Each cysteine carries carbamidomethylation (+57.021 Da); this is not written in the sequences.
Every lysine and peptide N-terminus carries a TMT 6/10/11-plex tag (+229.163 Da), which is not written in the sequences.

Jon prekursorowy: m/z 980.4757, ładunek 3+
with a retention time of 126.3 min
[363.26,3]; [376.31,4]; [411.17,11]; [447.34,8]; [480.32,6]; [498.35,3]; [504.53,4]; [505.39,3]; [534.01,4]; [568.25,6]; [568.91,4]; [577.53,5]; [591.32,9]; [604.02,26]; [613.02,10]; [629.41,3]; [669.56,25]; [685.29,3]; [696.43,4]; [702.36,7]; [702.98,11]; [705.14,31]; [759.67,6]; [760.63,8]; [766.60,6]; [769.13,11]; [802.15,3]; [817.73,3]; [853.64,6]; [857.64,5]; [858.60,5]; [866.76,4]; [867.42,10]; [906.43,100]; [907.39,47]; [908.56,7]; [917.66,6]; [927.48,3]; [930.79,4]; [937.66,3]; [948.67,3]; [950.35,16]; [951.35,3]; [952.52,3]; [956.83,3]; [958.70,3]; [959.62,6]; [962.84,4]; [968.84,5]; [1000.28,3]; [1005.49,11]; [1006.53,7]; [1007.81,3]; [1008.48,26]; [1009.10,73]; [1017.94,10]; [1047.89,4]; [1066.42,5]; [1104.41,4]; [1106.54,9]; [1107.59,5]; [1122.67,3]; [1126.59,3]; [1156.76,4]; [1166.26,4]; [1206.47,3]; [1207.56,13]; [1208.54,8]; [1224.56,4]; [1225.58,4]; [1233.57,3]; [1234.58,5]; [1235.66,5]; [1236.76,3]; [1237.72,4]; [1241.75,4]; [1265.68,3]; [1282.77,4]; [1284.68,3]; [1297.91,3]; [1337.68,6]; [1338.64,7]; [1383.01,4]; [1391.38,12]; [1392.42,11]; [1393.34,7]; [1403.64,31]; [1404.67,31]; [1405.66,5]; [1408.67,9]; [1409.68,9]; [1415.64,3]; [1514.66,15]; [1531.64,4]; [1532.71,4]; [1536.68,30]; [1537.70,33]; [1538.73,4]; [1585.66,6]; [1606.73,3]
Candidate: TPPPSY(+79.97)NSALAQPVTTVPSMGETER
Conf.: 50%
Also possible: TPPPS(+79.97)YNSALAQPVTTVPSMGETER (prob. 30%); T(+79.97)PPPSYNSALAQPVTTVPSMGETER (prob. 15%)
These differ only in where the modification sits.
Precursor neutral mass: 2938.405 Da
Fragment assignments for the first candidate: y8 (906.43), y8 13C (907.39), b12 13C (1537.70), y13 13C (1404.67), y13 (1403.64), b12 (1536.68), b17-18^2 (1008.48), b10^2 (669.56), y14-17 (1514.66), y11 (1207.56), y9 (1005.49), b12^2 (769.13), b14^2 (867.42), b9^2 (613.02), b17^2 (1017.94), b11 (1408.67), y10 (1106.54), y5 (591.32), b11 13C (1409.68), y11 13C (1208.54), y9 13C (1006.53), y13^2 (702.36), b10 (1337.68), y10 13C (1107.59), b7 (1066.42), b9 (1224.56), b9 13C (1225.58), b6 (952.52), y18^2 (937.66)

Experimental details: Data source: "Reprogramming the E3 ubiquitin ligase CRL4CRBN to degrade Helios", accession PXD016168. Biological source: Homo sapiens. Recorded for this sample: run type: fraction series; strain: Jurkat; material: cells; health: T-cell acute lymphoblastic leukemia cell line; time: 4 hours; tmt channels: vehicle (DMSO) x3, ALV1 1 µM, ALV2 1 µM; fraction: 3. Enzyme used for proteolysis: trypsin. MS instrument: Orbitrap Fusion Lumos | fragmentation: CID. MS2 resolution: low (0.5 m/z tolerance).